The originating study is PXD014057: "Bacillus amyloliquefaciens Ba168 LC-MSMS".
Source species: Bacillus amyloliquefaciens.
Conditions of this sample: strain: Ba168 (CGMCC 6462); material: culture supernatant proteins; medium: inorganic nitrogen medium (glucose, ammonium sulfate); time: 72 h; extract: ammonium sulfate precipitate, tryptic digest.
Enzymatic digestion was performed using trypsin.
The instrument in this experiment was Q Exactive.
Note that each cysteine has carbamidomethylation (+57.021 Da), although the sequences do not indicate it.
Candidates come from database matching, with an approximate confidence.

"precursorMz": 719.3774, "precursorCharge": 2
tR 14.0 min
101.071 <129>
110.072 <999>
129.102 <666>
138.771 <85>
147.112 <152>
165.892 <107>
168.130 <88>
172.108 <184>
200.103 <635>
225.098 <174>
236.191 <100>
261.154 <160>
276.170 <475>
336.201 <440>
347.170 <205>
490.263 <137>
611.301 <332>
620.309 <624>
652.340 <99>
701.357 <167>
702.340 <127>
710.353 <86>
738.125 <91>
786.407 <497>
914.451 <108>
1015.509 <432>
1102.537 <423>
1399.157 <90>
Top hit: VVHSTGAPQATQNK
P(correct): 99%
Modified residues: none | Chemical formula: C60H100N20O21 | Calculated mass: 1436.7372 Da | Precursor mass error: +2.1 ppm | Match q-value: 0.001 | Measured neutral mass: 1436.740 Da
Matched peaks: 101.071 is imm(Q) | 110.072 is imm(H) | 129.102 is y1-H2O | 147.112 is y1 | 172.108 is QA-CO internal | 200.103 is QA internal | 225.098 is HS internal | 261.154 is y2 | 336.201 is b3 | 490.263 is y4 | 611.301 is y12-H2O 2+ | 620.309 is y12 2+ | 652.340 is b7 | 786.407 is y7 | 914.451 is y9 | 1015.509 is y10 | 1102.537 is y11